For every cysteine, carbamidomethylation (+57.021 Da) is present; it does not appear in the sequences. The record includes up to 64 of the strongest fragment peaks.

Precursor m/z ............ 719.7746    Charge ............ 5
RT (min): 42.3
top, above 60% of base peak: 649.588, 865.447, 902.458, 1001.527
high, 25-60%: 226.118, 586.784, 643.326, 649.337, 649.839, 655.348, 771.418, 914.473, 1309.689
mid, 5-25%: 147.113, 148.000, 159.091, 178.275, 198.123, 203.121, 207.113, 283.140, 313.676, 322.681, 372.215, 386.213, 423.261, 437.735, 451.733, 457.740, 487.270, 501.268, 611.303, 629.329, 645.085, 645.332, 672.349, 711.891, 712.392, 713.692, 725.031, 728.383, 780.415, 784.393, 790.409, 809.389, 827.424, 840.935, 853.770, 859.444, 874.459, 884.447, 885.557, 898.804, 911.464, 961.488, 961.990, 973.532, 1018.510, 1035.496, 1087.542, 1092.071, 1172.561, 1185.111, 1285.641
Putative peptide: EIRCIVMVPQWGTHQTVHLPGQLPQHEYLK
Assignment confidence: strong
PTMs: only the fixed ones
Calculated monoisotopic mass: 3593.8388 Da
Mass error: -0.6 ppm
Share of listed intensity explained: 58%
Protein: Pre-mRNA-processing-splicing factor 8 (PRPF8, Q6P2Q9)
Protein's organism: Homo sapiens
Order not shown by the fragments: E1-I5, P9-Q10, G12-V17, P20-L23, P24-E27, Y28-L29
Identified fragments: {"y1 +K": 147.11, "y3 +YL": 423.26, "y7": 914.47, "y7^2+": 457.74, "y11": 1309.69, "y11^2+": 655.35, "y12^2+ +L": 711.89, "y13^2+ +H": 780.42, "y19^2+": 1092.07, "y19^3+": 728.38, "y20^2+ +W": 1185.11, "y20^3+": 790.41, "y22^3+ +PQ": 865.45, "b5": 672.35, "b6 +V": 771.42, "b6^2+": 386.21, "b7 +M": 902.46, "b7^2+": 451.73, "b8 +V": 1001.53, "b8^2+": 501.27, "b17^2+": 1018.51, "b18^3+ +H": 725.03, "b7-H2O": 884.45, "a7": 874.46, "a8": 973.53, "internal PQ-CO": 198.12, "internal PQ": 226.12, "internal PGQ": 283.14, "imm. W": 159.09, "y12^2+ iso1": 712.39}

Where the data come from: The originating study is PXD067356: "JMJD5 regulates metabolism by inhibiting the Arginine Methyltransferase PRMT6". The study's record names Homo sapiens and Mus musculus. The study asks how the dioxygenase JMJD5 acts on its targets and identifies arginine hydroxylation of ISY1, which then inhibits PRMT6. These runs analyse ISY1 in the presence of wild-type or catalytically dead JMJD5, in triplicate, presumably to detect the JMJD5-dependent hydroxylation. Recorded for this sample: genotype: JMJD5 wild type. Digestion of the proteins employed trypsin. Instrument and fragmentation method: Orbitrap Fusion Lumos, HCD.